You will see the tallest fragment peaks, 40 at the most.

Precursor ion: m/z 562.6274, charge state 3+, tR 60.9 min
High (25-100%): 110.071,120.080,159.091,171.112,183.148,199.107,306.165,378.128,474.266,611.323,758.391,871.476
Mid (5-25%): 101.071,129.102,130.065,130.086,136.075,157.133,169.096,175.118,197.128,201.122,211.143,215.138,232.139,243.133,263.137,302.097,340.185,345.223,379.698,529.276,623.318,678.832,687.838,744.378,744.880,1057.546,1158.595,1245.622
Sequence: TPLESTWLFHEIGR
Match probability: 0.99
Modified residues: none | Formula: C78H116N20O22 | Monoisotopic mass: 1684.8573 Da | Matched intensity: 80%
Explained peaks:
175.118	y1
232.139	y2
345.223	y3
474.266	y4
611.323	y5
306.165	y5 2+
758.391	y6
379.698	y6 2+
871.476	y7
1057.546	y8
529.276	y8 2+
1158.595	y9
1245.622	y10
623.318	y10 2+
687.838	y11 2+
744.378	y12 2+
199.107	b2
678.832	y11-H2O 2+
171.112	a2
183.148	int(PL-CO)
211.143	int(PL)
215.138	int(LE-CO)
243.133	int(LE)
340.185	int(PLE)
110.071	imm. H
120.080	imm. F
159.091	imm. W
744.880	y12 2+ isotope

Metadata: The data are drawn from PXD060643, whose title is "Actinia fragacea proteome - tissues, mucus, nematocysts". Species: Actinia fragacea. SDT lysis with sonication (tissues homogenised), FASP with trypsin digestion, C18 desalting; nano-LC-MS/MS on PepMap C18 column, Q Exactive HF, positive mode, data-dependent top-15 acquisition. Recorded for this sample: extract: SDT buffer protein extract, trypsin digest. Proteolytic enzyme: trypsin. The peptides were measured on Q Exactive HF.